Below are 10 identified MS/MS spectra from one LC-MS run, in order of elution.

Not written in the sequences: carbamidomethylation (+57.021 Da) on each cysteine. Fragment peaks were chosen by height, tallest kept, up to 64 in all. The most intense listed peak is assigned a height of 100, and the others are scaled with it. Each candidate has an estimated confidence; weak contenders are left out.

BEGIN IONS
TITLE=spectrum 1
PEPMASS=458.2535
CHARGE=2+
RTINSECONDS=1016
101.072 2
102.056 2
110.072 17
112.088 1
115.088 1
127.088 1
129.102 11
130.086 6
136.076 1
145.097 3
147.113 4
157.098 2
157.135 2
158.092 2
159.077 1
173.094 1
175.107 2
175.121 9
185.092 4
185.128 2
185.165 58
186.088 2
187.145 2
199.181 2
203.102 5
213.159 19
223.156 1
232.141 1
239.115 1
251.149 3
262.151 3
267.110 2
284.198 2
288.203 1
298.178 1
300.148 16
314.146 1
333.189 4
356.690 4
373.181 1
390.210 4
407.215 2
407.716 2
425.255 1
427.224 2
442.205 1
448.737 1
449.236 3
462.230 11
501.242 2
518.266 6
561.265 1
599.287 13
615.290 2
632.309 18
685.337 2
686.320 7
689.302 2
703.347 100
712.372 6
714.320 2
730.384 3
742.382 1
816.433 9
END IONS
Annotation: y1 +R (175.121), y2 +S (262.151), y3 +Q (390.210), y4 +Q (518.266), y5 +N (632.309), y6 +A (703.347), y7 +I (816.433), b2 +VI (213.159), b3 +A (284.198), y1-NH3 (158.092), y3-NH3 (373.181), y4-NH3 (501.242), y5-NH3 (615.290), y6-H2O (685.337), y6-NH3 (686.320), a2 (185.165), internal IA-CO (157.135), internal IA (185.128), internal AN (186.088), internal ANQ (314.146), internal ANQQ (442.205), immonium Q (101.072), immonium R-NH3 (112.088)
Possible peptides:
#1 VIANQQSR (0.99)
Error: -1.0 ppm
Share of listed intensity explained: 63%
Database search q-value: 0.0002
From protein: 55 kDa erythrocyte membrane protein (Mpp1, P70290)
Protein positions: 148-155
Organism: Mus musculus
Measured neutral mass: 914.492 Da
Order taken from the database: none

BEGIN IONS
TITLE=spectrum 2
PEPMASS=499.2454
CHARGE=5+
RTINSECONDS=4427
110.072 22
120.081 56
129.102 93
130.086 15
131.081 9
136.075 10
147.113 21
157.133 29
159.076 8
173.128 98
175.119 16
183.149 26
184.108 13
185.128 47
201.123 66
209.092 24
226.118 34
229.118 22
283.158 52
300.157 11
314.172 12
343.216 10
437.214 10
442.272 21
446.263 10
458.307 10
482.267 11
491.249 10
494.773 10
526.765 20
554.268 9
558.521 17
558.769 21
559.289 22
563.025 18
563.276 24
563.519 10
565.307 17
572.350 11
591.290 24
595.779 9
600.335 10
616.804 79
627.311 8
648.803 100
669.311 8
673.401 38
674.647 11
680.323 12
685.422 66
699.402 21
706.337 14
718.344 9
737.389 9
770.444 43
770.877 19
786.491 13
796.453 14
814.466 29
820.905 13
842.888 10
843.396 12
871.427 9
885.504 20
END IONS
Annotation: y1 +K (147.113), y4 +FRD (565.307), y4^2 (283.158), y14^2 (820.905), b15^2 (871.427), y1-H2O (129.102), y1-NH3 (130.086), b2-H2O (226.118), immonium H (110.072), immonium F (120.081)
Possible peptides:
#1 DKPICHTTGAFLRDEADFRDK (0.90)
Error: -0.3 ppm
Share of listed intensity explained: 21%
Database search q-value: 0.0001
Measured neutral mass: 2491.191 Da
Order taken from the database: D1-T7, T8-E15, A16-D17, F18-D20
Probable co-eluting peptide: DLAVENPIK [z=2] - b2 (229.118), b3 (300.157), y5 (600.335), y6 (699.402), y7 (770.444)

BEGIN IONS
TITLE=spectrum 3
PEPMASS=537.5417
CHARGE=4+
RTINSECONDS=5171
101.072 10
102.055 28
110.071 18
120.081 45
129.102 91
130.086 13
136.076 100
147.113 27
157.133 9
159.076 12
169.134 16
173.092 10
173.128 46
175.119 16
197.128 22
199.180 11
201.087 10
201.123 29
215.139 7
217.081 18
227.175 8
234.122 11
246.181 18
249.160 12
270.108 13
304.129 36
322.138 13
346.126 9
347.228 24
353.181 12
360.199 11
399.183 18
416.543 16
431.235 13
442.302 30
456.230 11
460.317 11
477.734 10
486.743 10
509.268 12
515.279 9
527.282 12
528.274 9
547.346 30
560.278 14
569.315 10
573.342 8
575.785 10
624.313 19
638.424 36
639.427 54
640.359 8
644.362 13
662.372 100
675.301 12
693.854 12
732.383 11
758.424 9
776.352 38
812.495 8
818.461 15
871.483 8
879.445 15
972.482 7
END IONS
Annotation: y1 +K (147.113), y2 +V (246.181), y3 +T (347.228), y4 +L (460.317), y5 +S (547.346), y6 +D (662.372), y8 +GV (818.461), b2 +SI (201.123), b5 +KAD (515.279), b8 +DKL (871.483), b13^2 (693.854), y1-H2O (129.102), y1-NH3 (130.086), y4-H2O (442.302), y6-H2O (644.362), a2 (173.128), internal SEE (346.126), immonium E (102.055)
Possible peptides:
#1 SIKADDKLISEEGVDSLTVK (0.99)
Error: +0.4 ppm
Share of listed intensity explained: 39%
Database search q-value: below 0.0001
From protein: Mitochondrial proton/calcium exchanger protein (Letm1, Q9Z2I0)
Protein positions: 353-372
Organism: Mus musculus
Measured neutral mass: 2146.138 Da
Order taken from the database: S1-I2, K3-D5, D6-L8, I9-E12
Probable co-eluting peptide: ELQVGIPVTDEAGQR [z=3] - y1 (175.119), y3 (360.199), y4 (431.235), b5 (527.282), y5 (560.278), y6 (675.301), y7 (776.352)

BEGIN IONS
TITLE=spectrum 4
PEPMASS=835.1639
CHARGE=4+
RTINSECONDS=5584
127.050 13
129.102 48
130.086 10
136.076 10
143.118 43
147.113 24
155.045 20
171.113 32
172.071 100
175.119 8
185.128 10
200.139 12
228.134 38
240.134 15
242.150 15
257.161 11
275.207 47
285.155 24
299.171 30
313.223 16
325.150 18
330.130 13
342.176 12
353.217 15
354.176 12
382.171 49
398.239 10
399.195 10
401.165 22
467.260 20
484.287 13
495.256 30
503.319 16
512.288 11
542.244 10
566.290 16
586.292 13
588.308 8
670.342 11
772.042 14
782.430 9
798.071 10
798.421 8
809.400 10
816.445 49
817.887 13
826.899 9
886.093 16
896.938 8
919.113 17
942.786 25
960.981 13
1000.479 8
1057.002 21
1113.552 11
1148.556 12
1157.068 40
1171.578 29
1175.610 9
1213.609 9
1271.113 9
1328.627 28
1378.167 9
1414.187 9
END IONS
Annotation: y1 +K (147.113), y2 +K (275.207), y4 +LD (503.319), y7 +PTD (816.445), y10 +CAK (1175.610), y10^2 (588.308), y14^2 (817.887), y18^2 (1057.002), y19^2 +I (1113.552), y20^2 +S (1157.068), y21^2 +I (1213.609), y21^3 (809.400), y22^2 +D (1271.113), y23^2 +D (1328.627), y23^3 (886.093), y24^2 +V (1378.167), y24^3 (919.113), y25^3 +A (942.786), b2 +GN (172.071), b3 +L (285.155), b4 +G (342.176), b5 +G (399.195), b6 +I (512.288), y1-H2O (129.102), y1-NH3 (130.086), y20-NH3^2 (1148.556), b2-NH3 (155.045), b4-NH3 (325.150), b5-NH3 (382.171), b6-NH3 (495.256), b7-NH3 (566.290), a3 (257.161), a6 (484.287), internal LG-CO (143.118), internal LG (171.113), internal IA (185.128), internal AK (200.139), internal NL (228.134), internal GIA (242.150), internal GGIA (299.171), internal VDD (330.130), internal AKPT (398.239), internal AVDD (401.165), internal PTDLD (542.244), internal PTDLDK (670.342)
Possible peptides:
#1 GNLGGIAVDDISINNHISQEDCAKPTDLDKK (0.99)
Error: +0.3 ppm
Share of listed intensity explained: 81%
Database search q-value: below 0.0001
From protein: Neuropilin-1 (Nrp1, P97333)
Protein positions: 788-818
Organism: Mus musculus
Measured neutral mass: 3336.626 Da
Order taken from the database: G1-N2, N14-I17, S18-D21, C22-K24, P25-D27, L28-D29

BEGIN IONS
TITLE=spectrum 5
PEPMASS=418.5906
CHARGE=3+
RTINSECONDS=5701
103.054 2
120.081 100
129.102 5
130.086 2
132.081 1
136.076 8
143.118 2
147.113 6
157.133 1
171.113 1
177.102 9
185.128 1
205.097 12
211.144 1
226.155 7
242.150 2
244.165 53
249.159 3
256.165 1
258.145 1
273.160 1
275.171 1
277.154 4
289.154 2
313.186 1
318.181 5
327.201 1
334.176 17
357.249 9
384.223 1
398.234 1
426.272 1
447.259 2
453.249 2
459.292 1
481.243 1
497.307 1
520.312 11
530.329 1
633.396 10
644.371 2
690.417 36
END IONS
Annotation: y1 +K (147.113), y2 +Q (275.171), y4 +AI (459.292), y5 +A (530.329), y6 +N (644.371), b2 +LA (185.128), b3 +A (256.165), b5 +VA (426.272), b6 +A (497.307), y1-H2O (129.102), y1-NH3 (130.086), y2-NH3 (258.145), a2 (157.133)
Possible peptides:
#1 LAAVAAINAAIQK (0.90)
Error: -0.3 ppm
Share of listed intensity explained: 8%
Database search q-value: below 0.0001
From protein: Ras GTPase-activating-like protein IQGAP1 (Iqgap1, Q9JKF1)
Protein positions: 389-401
Organism: Mus musculus
Measured neutral mass: 1252.750 Da
Order taken from the database: L1-A2, V4-A5, A10-I11
Probable co-eluting peptide: FGLYLPK [z=2] - b2 (205.097), y2 (244.165), b3 (318.181), y3 (357.249), b4 (481.243), y4 (520.312), y5 (633.396), y6 (690.417)

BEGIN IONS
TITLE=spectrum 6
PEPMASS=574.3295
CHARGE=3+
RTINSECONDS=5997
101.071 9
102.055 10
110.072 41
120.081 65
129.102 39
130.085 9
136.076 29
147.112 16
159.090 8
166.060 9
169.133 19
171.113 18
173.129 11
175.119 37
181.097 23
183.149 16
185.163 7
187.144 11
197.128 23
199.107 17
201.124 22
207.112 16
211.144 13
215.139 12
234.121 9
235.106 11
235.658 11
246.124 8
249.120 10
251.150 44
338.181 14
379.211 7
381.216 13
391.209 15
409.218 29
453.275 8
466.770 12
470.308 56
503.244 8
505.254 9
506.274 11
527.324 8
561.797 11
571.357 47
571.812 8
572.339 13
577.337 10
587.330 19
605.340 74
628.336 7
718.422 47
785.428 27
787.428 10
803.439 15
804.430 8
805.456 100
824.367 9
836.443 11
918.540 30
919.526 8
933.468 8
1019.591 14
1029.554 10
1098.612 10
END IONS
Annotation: y1 +R (175.119), y4 +PVV (470.308), y4^2 (235.658), y5 +T (571.357), y6 +F (718.422), y7 +S (805.456), y8 +L (918.540), y9 +T (1019.591), b2 +LH (251.150), b3 +S (338.181), b4 +A (409.218), b5 +P (506.274), b6 +V (605.340), b8 +PT (803.439), b4-H2O (391.209), b6-H2O (587.330), b8-H2O (785.428), internal PV-CO (169.133), internal PT-CO (171.113), internal LS-CO (173.129), internal PT-H2O (181.097), internal TL-CO (187.144), internal PV (197.128), internal PT (199.107), internal LS (201.124), internal SF-CO (207.112), internal TL (215.139), internal SF (235.106), immonium H (110.072), immonium F (120.081)
Possible peptides:
#1 LHSAPVPTLSFTPVVR (0.99)
Error: -0.3 ppm
Share of listed intensity explained: 70%
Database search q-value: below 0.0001
From protein: Sialoadhesin (Siglec1, Q62230)
Protein positions: 1486-1501
Organism: Mus musculus
Measured neutral mass: 1719.967 Da
Order taken from the database: L1-H2, P13-V15

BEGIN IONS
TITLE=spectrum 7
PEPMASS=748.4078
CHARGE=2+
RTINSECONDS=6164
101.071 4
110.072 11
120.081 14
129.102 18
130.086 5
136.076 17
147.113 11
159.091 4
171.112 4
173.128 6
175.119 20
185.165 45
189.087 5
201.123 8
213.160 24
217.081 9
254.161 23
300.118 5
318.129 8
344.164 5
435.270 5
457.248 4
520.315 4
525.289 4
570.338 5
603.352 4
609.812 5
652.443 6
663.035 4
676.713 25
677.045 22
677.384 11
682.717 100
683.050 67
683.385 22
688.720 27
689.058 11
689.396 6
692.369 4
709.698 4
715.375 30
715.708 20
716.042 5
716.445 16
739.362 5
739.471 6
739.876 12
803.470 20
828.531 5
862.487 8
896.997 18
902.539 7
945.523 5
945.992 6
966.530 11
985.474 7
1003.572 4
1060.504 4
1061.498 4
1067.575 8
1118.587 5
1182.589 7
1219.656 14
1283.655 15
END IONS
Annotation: y1 +K (147.113), y4 +M(ox)LI (520.315), y6 +PV (716.445), y7 +S (803.470), y8 +Y (966.530), y9 +T (1067.575), y11 +TD (1283.655), b2 +LV (213.160), y1-H2O (129.102), y1-NH3 (130.086), y7-CH4SO (739.471), y8-CH4SO (902.539), y9-H2O^2 (525.289), y11-CH4SO (1219.656), a2 (185.165), internal TDT-H2O (300.118), internal TDT (318.129), internal PVM(ox) (344.164), internal PVM(ox)L (457.248), immonium Y (136.076)
Possible peptides:
#1 LVTDTYSPVM(ox)LIK (0.99)
Error: +0.5 ppm
Share of listed intensity explained: 30%
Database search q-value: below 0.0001
From protein: Xaa-Pro aminopeptidase 2 (Xpnpep2, B1AVD1)
Protein positions: 342-354
Organism: Mus musculus
Measured neutral mass: 1494.801 Da
Order taken from the database: L1-V2, T3-D4, P8-V9, M10-I12

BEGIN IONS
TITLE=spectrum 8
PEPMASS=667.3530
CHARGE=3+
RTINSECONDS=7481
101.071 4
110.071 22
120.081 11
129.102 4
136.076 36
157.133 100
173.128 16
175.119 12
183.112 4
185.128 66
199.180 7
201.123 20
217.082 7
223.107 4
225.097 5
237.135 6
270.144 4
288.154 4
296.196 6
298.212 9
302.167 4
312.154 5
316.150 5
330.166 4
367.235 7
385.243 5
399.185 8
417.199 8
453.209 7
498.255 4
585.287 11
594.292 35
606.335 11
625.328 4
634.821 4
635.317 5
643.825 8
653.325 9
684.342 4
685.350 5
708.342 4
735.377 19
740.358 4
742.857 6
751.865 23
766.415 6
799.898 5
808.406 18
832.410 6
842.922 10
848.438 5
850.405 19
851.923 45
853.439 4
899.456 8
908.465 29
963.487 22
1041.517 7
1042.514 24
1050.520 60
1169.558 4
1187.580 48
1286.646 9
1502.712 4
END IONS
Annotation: y1 +R (175.119), y5 (606.335), y6 +E (735.377), y7 +D (850.405), y8 +L (963.487), y9 +S (1050.520), y10 +H (1187.580), y10^2 (594.292), y11 +V (1286.646), y11^2 (643.825), y12^2 +E (708.342), y13 +S (1502.712), y13^2 (751.865), y14^2 +L (808.406), y15^2 +S (851.923), y16^2 +L (908.465), b2 +AL (185.128), b3 +L (298.212), b4 +S (385.243), y10-H2O (1169.558), y10-H2O^2 (585.287), y11-H2O^2 (634.821), y11-NH3^2 (635.317), y13-H2O^2 (742.857), y14-NH3^2 (799.898), y15-H2O^2 (842.922), y16-H2O^2 (899.456), b4-H2O (367.235), a2 (157.133), internal LS-CO (173.128), internal LS-H2O (183.112), internal LS (201.123), internal SE (217.082), internal HS (225.097), internal VH (237.135), internal SLS-H2O (270.144), internal SLS (288.154), internal LSE-H2O (312.154), internal SEV (316.150), internal LSE (330.166), internal SLSE (417.199), internal SEVH (453.209), immonium H (110.071), immonium F (120.081)
Possible peptides:
#1 ALLSLSEVHSLDENGLFR (0.99)
Error: -0.1 ppm
Share of listed intensity explained: 83%
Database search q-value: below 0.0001
From protein: Erythroid membrane-associated protein (Ermap, Q9JLN5)
Protein positions: 183-200
Organism: Mus musculus
Measured neutral mass: 1999.037 Da
Order taken from the database: A1-L2, N14-F17

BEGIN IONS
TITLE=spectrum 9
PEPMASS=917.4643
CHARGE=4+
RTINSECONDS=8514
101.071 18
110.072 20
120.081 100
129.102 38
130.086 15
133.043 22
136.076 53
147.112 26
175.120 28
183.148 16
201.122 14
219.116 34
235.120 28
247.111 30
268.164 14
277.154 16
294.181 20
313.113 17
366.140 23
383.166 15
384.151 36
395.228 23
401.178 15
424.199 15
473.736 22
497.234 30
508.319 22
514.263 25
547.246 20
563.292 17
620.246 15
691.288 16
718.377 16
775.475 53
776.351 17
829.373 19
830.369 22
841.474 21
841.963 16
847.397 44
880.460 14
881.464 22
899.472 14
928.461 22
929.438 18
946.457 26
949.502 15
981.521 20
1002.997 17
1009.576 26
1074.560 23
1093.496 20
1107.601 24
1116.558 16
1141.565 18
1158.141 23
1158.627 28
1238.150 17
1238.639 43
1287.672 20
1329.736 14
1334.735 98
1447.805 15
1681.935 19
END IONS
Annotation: y1 +K (147.112), y2 +F (294.181), y3 +T (395.228), y4 +L (508.319), y7 +PGI (775.475), y9 +SF (1009.576), y12 +PLD (1334.735), y13 +L (1447.805), y15 +PH (1681.935), y15^2 (841.474), y20^2 (1107.601), y21^2 +T (1158.141), y22^2 +C (1238.150), y23^2 +V (1287.672), b4 (401.178), b5 +I (514.263), b7 +FD (776.351), b8 +A (847.397), b9 +V (946.457), b10 +M(ox) (1093.496), y1-H2O (129.102), y1-NH3 (130.086), y2-NH3 (277.154), b3-NH3 (313.113), b4-H2O (383.166), b4-NH3 (384.151), b5-NH3 (497.234), b8-H2O (829.373), b8-NH3 (830.369), b9-H2O (928.461), b9-NH3 (929.438), a1 (101.071), internal VM(ox)-CO (219.116), internal PH (235.120), internal VM(ox) (247.111), internal PGI (268.164), immonium H (110.072), immonium F (120.081), immonium C(cam) (133.043)
Possible peptides:
#1 QNSAIFDAVM(ox)VCTGFLTNPHLPLDSFPGILTFK (0.99)
Error: +0.5 ppm
Share of listed intensity explained: 67%
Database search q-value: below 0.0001
From protein: Flavin-containing monooxygenase 1 (Fmo1, P50285)
Protein positions: 135-167
Organism: Mus musculus
Measured neutral mass: 3665.828 Da
Order taken from the database: Q1-A4, F6-D7, G14-N18, P19-H20, P22-D24, S25-F26, P27-I29

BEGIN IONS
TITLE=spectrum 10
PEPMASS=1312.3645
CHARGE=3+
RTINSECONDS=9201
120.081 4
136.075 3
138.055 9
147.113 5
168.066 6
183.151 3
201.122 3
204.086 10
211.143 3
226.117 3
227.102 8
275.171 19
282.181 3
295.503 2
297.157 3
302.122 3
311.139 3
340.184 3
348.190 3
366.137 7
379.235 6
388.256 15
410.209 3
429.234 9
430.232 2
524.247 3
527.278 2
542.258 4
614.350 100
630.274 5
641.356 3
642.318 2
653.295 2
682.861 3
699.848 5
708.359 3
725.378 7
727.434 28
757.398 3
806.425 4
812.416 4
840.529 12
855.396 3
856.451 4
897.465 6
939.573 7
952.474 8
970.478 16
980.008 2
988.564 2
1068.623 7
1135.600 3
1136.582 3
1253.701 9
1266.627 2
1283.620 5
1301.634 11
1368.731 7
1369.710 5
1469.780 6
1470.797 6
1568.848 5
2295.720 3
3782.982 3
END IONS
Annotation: y1 +K (147.113), y3 +GA (275.171), y4 +I (388.256), y6 +PE (614.350), y7 +L (727.434), y8 +L (840.529), y9 +V (939.573), y10 +E (1068.623), y12 +GQ (1253.701), y13 +D (1368.731), y14 +T (1469.780), y15 +V (1568.848), b2 +VT (201.122), b4 +VE (429.234), b7 +PQA (725.378), b8 +S (812.416), b10 +GT (970.478), b13 +PSF (1301.634), b3-H2O (282.181), b7-NH3 (708.359), b10-H2O (952.474), b13-H2O (1283.620), internal PL (211.143), internal PQ (226.117), internal EP (227.102), internal PQA (297.157), internal FY (311.139), internal LPE (340.184), internal SLF (348.190), internal FYV (410.209), internal PQASGT (542.258), immonium F (120.081), immonium Y (136.075)
Possible peptides:
#1 VTVEPQASGTPSFPLVSLFFYVVTDGQEVLLPEIGAK (0.99)
Error: +1.5 ppm
Share of listed intensity explained: 73%
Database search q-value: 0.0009
From protein: Mannosyl-oligosaccharide glucosidase (Mogs, Q80UM7)
Protein positions: 187-223
Organism: Mus musculus
Measured neutral mass: 3934.072 Da
Order taken from the database: V1-T2, V3-E4, P5-A7, G9-T10, P11-F13, P14-V22, G26-Q27, P32-E33, G35-A36

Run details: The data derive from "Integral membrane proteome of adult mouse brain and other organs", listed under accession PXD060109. Organism of origin: Mus musculus. Recorded for this sample: genotype: wild type; material: lung; extract: integral membrane fraction (carbonate-extracted); time: adult. Proteolysis was carried out with trypsin.